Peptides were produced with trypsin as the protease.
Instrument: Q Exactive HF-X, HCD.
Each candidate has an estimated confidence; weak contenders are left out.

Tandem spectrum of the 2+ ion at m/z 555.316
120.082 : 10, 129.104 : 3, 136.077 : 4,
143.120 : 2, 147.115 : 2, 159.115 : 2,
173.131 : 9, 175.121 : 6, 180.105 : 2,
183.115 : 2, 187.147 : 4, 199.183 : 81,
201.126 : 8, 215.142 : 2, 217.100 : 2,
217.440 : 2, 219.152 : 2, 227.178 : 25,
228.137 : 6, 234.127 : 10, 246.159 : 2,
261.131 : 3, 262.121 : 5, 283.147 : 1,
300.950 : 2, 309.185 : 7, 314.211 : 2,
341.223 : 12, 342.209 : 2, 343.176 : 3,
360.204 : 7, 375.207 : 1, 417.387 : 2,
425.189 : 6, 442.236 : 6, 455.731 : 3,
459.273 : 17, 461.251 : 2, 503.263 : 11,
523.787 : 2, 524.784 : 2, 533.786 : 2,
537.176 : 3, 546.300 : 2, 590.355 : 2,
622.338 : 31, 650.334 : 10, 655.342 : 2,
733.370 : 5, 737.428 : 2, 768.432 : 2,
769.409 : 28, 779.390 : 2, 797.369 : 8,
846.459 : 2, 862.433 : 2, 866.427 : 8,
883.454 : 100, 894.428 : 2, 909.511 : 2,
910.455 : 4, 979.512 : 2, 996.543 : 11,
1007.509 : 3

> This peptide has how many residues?
The peptide has 9 residues.

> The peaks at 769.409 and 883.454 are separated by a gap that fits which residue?
The observed gap, 114.045, agrees with the residue mass of asparagine (N), 114.043.

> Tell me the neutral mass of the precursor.
The value is 1108.617 Da, the product of (m/z − 1.00728) and 2.

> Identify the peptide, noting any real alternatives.
IINFYVNAR
Est. probability: 99%

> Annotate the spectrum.
120.08 -> immonium F, 136.08 -> immonium Y, 175.12 -> y1, 199.18 -> a2, 227.18 -> b2, 228.14 -> int. IN, 234.13 -> int. NF-28, 246.16 -> y2, 262.12 -> int. NF, 341.22 -> b3, 343.18 -> y3-17, 360.20 -> y3, 375.21 -> int. INF, 425.19 -> int. NFY, 459.27 -> y4, 622.34 -> y5, 769.41 -> y6, 846.46 -> b7-18, 866.43 -> y7-17, 883.45 -> y7, 979.51 -> y8-17, 996.54 -> y8

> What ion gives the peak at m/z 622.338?
m/z 622.338: y5, the last 5 residues (YVNAR), charge 1+.

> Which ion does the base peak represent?
The peak at m/z 883.454 is the ion y7, which here means the last 7 residues (NFYVNAR), charge 1+.

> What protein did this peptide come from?
Rqc2 homolog RqcH (rqcH, A0AB35FWZ1, Leuconostoc gelidum), residues 99 to 107 (not unique: other genes encoding it, 1).

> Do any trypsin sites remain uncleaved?
No missed sites.